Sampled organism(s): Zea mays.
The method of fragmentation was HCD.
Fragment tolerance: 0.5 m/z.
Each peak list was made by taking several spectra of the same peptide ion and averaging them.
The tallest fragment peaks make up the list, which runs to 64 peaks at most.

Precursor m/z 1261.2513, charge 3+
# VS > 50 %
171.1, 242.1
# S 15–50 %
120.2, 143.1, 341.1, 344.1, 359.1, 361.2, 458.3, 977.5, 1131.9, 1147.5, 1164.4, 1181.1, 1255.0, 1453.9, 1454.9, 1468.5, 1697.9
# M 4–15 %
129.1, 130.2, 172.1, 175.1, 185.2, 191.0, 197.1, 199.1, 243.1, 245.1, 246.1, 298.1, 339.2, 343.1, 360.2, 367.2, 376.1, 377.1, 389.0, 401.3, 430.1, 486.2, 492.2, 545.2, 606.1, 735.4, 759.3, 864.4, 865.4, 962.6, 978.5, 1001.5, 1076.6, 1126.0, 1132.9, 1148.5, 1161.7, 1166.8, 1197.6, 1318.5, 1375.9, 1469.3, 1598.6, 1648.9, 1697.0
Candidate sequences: {"GIAFPTC[Carbamidomethyl]VSVNN[Deamidated]TVC[Carbamidomethyl]HFSPLTTDDAVLEENDMVK": 0.55, "GIAFPTC[Carbamidomethyl]VSVN[Deamidated]NTVC[Carbamidomethyl]HFSPLTTDDAVLEENDMVK": 0.35}
The doubt is over which residue is modified.
Annotation for the leading candidate: 120.2 = imm. F; 129.1 = y1-18; 130.2 = y1-17; 143.1 = a2; 171.1 = b2; 242.1 = b3; 246.1 = y2; 361.2 = a4; 458.3 = a5; 486.2 = b5; 492.2 = y4; 735.4 = y6; 864.4 = y7; 977.5 = y8; 978.5 = y8 isotope; 1076.6 = y9; 1131.9 = y30^3; 1147.5 = y10; 1148.5 = y10 isotope; 1181.1 = y31^3; 1318.5 = y23^2 or b24^2; 1375.9 = y24^2; 1598.6 = y28^2; 1648.9 = y29^2